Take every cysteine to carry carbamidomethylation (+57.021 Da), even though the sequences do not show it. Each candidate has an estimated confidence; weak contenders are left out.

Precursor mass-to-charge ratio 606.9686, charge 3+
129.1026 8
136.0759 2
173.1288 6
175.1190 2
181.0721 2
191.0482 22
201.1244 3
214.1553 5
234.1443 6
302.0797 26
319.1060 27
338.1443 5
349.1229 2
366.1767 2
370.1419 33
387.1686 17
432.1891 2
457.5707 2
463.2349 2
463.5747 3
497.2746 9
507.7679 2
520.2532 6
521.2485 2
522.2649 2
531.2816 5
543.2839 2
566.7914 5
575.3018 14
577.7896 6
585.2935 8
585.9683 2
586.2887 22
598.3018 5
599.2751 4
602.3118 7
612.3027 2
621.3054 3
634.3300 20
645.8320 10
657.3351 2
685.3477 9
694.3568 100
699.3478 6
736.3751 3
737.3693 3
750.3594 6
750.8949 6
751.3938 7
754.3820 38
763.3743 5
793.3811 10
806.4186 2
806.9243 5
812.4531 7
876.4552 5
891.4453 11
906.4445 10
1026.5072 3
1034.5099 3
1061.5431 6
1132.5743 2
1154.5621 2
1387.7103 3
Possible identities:
#1 (+43.01)-M(+15.99)QLPSAAGLHPTGHQSK: 99%
Modified residues: carbamylation on the N-terminus and oxidation on M1 | Elemental formula: C76H123N25O25S | Calculated mass: 1817.8843 Da | Bonds covered: 11 of 16 | From protein: Ribosome biogenesis regulatory protein homolog (RRS1, Q15050) | Taxon: Homo sapiens | Order taken from the database: G8-L9, T12-Q15, S16-K17
Identified fragments: y2 +SK 234.1443, y6 657.3351, y7 +P 754.3820, y8 +H 891.4453, y10 +GL 1061.5431, y10++ 531.2816, y11 +A 1132.5743, y11++ 566.7914, y12++ +A 602.3118, y13++ +S 645.8320, y14 +P 1387.7103, y14++ 694.3568, y15++ +L 750.8949, b1 +(+43.01)-M(+15.99) 191.0482, b2 +Q 319.1060, b3 +L 432.1891, b15++ 793.3811, y1-H2O 129.1026, y7-H2O 736.3751, y7-NH3 737.3693, y10-H2O++ 522.2649, y14-H2O++ 685.3477, y16-NH3++ 806.4186, b2-NH3 302.0797, PSAAGL internal 497.2746, PTGHQ internal 521.2485, y15++ iso1 751.3938

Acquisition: Derived from Homo sapiens. Sample conditions: run type: fraction series; strain: HEK293; material: cells; fraction: 18. enzyme=trypsin. Fragmentation method: HCD.